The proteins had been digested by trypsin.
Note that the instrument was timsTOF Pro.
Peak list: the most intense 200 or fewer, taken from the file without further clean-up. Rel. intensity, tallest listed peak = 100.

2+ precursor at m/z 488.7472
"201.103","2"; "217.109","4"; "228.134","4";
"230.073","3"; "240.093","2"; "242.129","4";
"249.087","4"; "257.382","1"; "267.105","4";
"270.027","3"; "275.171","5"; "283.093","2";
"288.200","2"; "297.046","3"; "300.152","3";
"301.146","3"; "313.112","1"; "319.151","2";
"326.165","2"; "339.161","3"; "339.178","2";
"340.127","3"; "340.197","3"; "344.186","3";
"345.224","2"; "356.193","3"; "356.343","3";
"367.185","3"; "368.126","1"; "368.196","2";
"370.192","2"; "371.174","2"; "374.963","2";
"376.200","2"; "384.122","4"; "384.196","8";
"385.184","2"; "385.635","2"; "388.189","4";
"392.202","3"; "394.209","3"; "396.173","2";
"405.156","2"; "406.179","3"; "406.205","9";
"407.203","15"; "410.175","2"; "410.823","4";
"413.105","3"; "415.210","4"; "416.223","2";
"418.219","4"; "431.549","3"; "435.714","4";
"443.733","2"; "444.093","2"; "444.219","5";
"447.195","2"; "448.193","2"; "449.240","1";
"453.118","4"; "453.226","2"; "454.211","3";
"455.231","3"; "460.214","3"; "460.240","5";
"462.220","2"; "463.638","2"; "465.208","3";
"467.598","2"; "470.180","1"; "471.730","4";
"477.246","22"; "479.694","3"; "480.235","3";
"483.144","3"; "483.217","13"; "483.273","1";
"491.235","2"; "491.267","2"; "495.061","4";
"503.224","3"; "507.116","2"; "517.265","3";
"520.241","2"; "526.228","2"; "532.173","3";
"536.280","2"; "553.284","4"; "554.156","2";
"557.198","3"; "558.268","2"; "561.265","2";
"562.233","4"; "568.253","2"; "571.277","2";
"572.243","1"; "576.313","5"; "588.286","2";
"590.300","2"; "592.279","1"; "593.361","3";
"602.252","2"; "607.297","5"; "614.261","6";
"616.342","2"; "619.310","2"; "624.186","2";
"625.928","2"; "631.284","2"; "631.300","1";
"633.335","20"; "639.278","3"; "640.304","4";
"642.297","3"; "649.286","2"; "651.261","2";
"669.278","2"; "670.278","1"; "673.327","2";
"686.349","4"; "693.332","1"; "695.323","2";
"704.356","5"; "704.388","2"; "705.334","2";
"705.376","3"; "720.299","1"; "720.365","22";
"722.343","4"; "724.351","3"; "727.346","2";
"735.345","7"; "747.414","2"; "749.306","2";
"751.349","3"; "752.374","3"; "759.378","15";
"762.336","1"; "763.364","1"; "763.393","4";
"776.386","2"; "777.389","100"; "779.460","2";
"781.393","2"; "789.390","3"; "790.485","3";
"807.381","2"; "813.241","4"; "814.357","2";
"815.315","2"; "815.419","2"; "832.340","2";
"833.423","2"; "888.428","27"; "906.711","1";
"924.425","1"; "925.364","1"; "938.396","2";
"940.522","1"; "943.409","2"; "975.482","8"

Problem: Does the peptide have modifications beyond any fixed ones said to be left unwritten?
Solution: Negative.

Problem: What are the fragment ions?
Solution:
- 228.13: int. GVA
- 275.17: y2+
- 301.15: int. GSGV
- 406.21: y3+
- 444.22: y9-H2O++
- 453.23: y9++
- 477.25: y4+
- 480.24: p-NH3++
- 483.22: b6-NH3+
- 571.28: b7+
- 576.31: y5+
- 633.34: y6+
- 720.37: y7+
- 759.38: y8-H2O+
- 777.39: y8+

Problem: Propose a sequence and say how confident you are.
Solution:
- AQGSGVAMQK	99%

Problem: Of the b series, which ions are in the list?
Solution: b7.

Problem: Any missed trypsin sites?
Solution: Missed cleavages: none.

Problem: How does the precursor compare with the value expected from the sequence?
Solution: Calculated m/z: 488.7477; error: -0.9 ppm.